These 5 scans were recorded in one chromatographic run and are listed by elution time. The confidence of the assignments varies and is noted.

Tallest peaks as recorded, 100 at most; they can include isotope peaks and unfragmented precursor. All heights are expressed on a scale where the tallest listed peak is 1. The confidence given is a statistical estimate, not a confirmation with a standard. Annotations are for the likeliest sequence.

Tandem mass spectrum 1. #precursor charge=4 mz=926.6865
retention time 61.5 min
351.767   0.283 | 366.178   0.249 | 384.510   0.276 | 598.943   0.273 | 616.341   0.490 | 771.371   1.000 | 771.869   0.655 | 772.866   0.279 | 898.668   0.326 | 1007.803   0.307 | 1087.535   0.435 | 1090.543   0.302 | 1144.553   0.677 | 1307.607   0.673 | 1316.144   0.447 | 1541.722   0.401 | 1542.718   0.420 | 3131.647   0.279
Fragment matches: 616.341 y6, 1087.535 y11, 1144.553 y12 +G, 1307.607 y13 +Y, 1541.722 y15 +PH, 771.371 y15(2+), 1316.144 y26(2+), 366.178 b3 +IHD, 771.869 y15(2+) 13C, 1542.718 y15 13C
Sequences that fit: {"IHDAGMTTSSAPIVAIDAHSADPHYGPSATDSSPIGR selected as M+1": "60%"}

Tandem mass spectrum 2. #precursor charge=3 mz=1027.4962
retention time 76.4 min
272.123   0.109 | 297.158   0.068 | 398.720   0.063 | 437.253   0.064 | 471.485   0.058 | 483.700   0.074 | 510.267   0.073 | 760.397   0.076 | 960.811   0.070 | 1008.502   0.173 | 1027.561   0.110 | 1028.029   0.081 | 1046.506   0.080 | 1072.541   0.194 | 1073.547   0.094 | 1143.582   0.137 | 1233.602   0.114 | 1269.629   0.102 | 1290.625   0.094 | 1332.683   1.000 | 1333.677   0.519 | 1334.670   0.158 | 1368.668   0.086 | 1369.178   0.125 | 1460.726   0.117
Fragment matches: 437.253 y3 +YVR, 1072.541 y8, 1143.582 y9 +A, 1368.668 y23(2+), 272.123 b3 +EAA, 1073.547 y8 13C, 1369.178 y23(2+) 13C
Sequences that fit: {"EAAAAEALNFHRPGSEHFAPYFVEYVR selected as M+2": "55%"}

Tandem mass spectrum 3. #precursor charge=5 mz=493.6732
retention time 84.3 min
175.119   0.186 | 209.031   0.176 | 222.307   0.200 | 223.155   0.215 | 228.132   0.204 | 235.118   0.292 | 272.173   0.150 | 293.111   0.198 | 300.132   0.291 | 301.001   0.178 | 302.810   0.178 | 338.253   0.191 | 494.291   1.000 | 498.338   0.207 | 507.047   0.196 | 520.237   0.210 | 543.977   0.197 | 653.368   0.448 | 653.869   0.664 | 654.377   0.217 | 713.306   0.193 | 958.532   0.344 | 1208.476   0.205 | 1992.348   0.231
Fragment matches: 175.119 y1 +R, 272.173 y2 +P, 498.338 y4 +LI, 958.532 y7 +HWH, 653.368 y10(2+) +PHI, 228.132 b2 +IN, 520.237 b4 +YE, 300.132 int GNQ, 653.869 y10(2+) 13C
Sequences that fit: {"INYELLGNQLPHIHWHLIPR selected as M+1": "90%"}

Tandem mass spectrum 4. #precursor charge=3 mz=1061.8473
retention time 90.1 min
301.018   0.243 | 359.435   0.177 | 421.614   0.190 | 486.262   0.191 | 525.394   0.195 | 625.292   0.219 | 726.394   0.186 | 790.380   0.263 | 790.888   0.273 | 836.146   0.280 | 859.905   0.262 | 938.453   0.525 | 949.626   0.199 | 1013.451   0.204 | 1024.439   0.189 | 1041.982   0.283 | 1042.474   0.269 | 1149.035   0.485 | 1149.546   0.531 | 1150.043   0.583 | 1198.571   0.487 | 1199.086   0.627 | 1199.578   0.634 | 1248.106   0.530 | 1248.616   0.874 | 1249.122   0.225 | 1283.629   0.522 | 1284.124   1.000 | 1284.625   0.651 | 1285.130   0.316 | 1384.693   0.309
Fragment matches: 625.292 y5, 938.453 y8 +ALE, 790.380 y13(2+), 1013.451 y17(2+), 1041.982 y18(2+) +G, 1149.035 y20(2+) +TL, 1198.571 y21(2+) +V, 1248.106 y22(2+) +V, 1283.629 y23(2+) +A, 790.888 y13(2+) 13C, 1149.546 y20(2+) 13C, 1150.043 y20(2+) 13C2, 1248.616 y22(2+) 13C, 1249.122 y22(2+) 13C2, 1284.124 y23(2+) 13C, 1284.625 y23(2+) 13C2, 1285.130 y23(2+) 13C3
Sequences that fit: {"GETQSLAVVTLGTTEDEQRIDALEGEYTR selected as M+2": "55%", "GETQ(deam)SLAVVTLGTTEDEQRIDALEGEYTR selected as M+1": "35%"}
A deamidated peptide is hard to tell from a heavier isotope of the unmodified one.

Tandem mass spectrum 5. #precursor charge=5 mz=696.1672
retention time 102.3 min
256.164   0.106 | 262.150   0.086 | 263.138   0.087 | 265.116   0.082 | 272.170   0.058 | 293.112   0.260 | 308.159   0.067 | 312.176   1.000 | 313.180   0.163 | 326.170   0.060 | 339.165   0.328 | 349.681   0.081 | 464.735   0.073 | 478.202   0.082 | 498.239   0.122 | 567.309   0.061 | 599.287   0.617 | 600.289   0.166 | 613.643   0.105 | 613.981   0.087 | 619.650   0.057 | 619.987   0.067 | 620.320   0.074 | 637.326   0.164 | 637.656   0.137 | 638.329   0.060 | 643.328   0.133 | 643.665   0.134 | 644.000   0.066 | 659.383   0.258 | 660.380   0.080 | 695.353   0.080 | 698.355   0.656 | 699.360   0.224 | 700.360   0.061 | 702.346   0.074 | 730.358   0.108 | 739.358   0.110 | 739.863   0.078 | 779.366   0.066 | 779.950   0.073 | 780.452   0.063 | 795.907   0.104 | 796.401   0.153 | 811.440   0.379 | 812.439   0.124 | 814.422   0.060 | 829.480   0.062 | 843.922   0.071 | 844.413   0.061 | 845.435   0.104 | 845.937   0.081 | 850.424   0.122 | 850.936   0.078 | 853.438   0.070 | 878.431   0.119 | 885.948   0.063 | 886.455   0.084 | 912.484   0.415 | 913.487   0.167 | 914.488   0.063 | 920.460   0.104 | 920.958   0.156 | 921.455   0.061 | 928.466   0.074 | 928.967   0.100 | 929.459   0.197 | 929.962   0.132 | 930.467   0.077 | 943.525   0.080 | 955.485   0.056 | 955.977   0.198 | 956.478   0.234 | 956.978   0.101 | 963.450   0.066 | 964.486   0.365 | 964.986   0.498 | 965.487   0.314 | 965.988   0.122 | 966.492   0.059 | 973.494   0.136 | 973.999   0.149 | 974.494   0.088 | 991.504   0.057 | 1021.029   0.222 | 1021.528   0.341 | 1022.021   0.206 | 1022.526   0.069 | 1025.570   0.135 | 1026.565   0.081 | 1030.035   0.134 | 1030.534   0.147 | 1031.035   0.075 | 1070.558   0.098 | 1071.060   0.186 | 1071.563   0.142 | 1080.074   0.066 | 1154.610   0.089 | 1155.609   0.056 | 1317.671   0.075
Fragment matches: 312.176 y2 +HR, 498.239 y4 +AD, 599.287 y5 +T, 698.355 y6 +V, 349.681 y6(2+), 811.440 y7 +L, 912.484 y8 +T, 1025.570 y9 +L, 1154.610 y10 +E, 1317.671 y11 +Y, 973.494 b18(2+), 1030.035 b19(2+) +I, 339.165 b3-17, 814.422 b7-17, 928.466 b8-18, 464.735 b8-18(2+), 850.424 b15-17(2+), 885.948 b16-17(2+), 928.967 b17-18(2+), 964.486 b18-18(2+), 964.986 b18-17(2+), 1021.029 b19-18(2+), 1021.528 b19-17(2+), 1070.558 b20-18(2+), 1071.060 b20-17(2+), 256.164 int LAA, 263.138 int VY, 265.116 int YE-28, 293.112 int YE, 478.202 int PHQD, 313.180 y2 13C, 600.289 y5 13C, 699.360 y6 13C, 700.360 y6 13C2, 812.439 y7 13C, 886.455 b16-17(2+) 13C, 913.487 y8 13C, 914.488 y8 13C2, 965.487 b18-17(2+) 13C, 965.988 b18-17(2+) 13C2, 966.492 b18-17(2+) 13C3, 973.999 b18(2+) 13C, 974.494 b18(2+) 13C2, 1022.021 b19-17(2+) 13C, 1022.526 b19-17(2+) 13C2, 1026.565 y9 13C, 1030.534 b19(2+) 13C, 1031.035 b19(2+) 13C2, 1071.563 b20-17(2+) 13C, 1155.609 y10 13C
Sequences that fit: {"QLNLPHQDPADRFLAASAIVYELTLVTADHR selected as M+2": "90%"}

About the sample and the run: Organism(s): Nitrospira moscoviensis. Sample details: run type: fraction series; strain: M-1; genome: NZ_CP011801.1; material: cells; medium: NOB mineral salts medium with nitrite; setting: membrane bioreactor, steady state; extract: soluble protein fraction, high pH reversed-phase fractionated; fraction: high pH fraction 8. Digest: trypsin. Instrument used: Q Exactive.